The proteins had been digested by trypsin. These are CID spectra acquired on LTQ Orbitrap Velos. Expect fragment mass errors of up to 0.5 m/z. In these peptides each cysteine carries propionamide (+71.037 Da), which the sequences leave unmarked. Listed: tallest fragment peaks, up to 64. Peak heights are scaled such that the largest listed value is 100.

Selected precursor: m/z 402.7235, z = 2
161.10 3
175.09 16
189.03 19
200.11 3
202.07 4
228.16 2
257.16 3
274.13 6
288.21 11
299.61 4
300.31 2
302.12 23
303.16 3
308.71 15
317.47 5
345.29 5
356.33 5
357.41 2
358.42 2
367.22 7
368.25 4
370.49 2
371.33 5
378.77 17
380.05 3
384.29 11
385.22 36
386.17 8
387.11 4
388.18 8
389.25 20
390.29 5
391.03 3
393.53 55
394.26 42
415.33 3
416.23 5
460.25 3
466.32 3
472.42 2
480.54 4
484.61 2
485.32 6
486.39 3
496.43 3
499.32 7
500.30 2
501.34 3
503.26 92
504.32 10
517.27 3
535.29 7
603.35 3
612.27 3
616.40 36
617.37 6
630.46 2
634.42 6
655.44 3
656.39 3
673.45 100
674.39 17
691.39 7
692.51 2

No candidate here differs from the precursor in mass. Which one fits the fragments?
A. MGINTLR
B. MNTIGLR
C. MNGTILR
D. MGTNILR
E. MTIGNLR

A, i.e. MGINTLR.

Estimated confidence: high
Matched peaks:
m/z 161.10: a2
m/z 175.09: y1
m/z 189.03: b2
m/z 274.13: a3
m/z 288.21: y2
m/z 302.12: b3
m/z 308.71: y5^2
m/z 388.18: a4
m/z 389.25: y3
m/z 390.29: y3 iso1
m/z 393.53: prec-18^2
m/z 416.23: b4
m/z 485.32: y4-18
m/z 499.32: b5-18
m/z 503.26: y4
m/z 504.32: y4 iso1
m/z 517.27: b5
m/z 612.27: b6-18
m/z 616.40: y5
m/z 617.37: y5 iso1
m/z 655.44: y6-18
m/z 656.39: y6-17
m/z 673.45: y6
m/z 674.39: y6 iso1